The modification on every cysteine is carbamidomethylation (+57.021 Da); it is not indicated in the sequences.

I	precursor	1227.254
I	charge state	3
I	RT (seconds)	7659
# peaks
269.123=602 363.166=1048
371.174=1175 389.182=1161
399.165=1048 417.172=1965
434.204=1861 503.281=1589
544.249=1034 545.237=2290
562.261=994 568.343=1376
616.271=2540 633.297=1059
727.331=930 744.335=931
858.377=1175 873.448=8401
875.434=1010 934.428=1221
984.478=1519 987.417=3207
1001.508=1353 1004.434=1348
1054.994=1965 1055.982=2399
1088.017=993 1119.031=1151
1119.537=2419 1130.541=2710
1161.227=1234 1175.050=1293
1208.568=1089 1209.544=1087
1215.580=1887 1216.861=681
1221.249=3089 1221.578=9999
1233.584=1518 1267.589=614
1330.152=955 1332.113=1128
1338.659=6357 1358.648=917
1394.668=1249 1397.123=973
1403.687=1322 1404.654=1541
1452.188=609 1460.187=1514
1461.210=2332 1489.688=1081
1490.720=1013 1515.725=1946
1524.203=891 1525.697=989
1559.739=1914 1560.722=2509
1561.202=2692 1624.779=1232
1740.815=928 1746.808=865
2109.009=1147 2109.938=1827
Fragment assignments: 503.28: y4, 873.45: y7, 1001.51: y8, 1130.54: y9, 1358.65: y11, 1489.69: y12, 1746.81: y14, 2109.01: y17, 1054.99: y17++, 1119.03: y18++, 1233.58: y20++, 1338.66: y22++, 1460.19: y24++, 1524.20: y25++, 1559.74: y26++, 1740.82: y29++, 434.20: b4, 562.26: b5, 633.30: b6, 1004.43: b9, 984.48: y8-NH3, 1330.15: y22-NH3++, 1394.67: y23-NH3++, 1515.73: y25-NH3++, 269.12: b3-H2O, 417.17: b4-NH3, 544.25: b5-H2O, 545.24: b5-NH3, 616.27: b6-NH3, 744.34: b7-NH3, 858.38: b8-NH3, 987.42: b9-NH3, 1221.25: precursor-H2O+++, 1221.58: precursor-NH3+++, 363.17: int SFQ, 371.17: int PCI, 568.34: int PLTQK, 1119.54: y18++ iso1
Putative peptide: QASFQAQNEPLTQKPHQQEMEVEQPCIQEVK
Confidence: 0.99
Calculated monoisotopic mass: 3678.7406 Da
Bond coverage: 16 of 30
Source protein: SR-related and CTD-associated factor 4 (SCAF4, O95104)
Position in protein: 395-425
Species: Homo sapiens
Measured neutral mass: 3678.740 Da

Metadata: Sample species: Homo sapiens. Experimental condition: strain: K562; treatment: none (nuclear proteome); extract: nuclear extract, FASP digest; method: label-free, SAX fractionation; fraction: SAX pH 8. Fragmentation = HCD.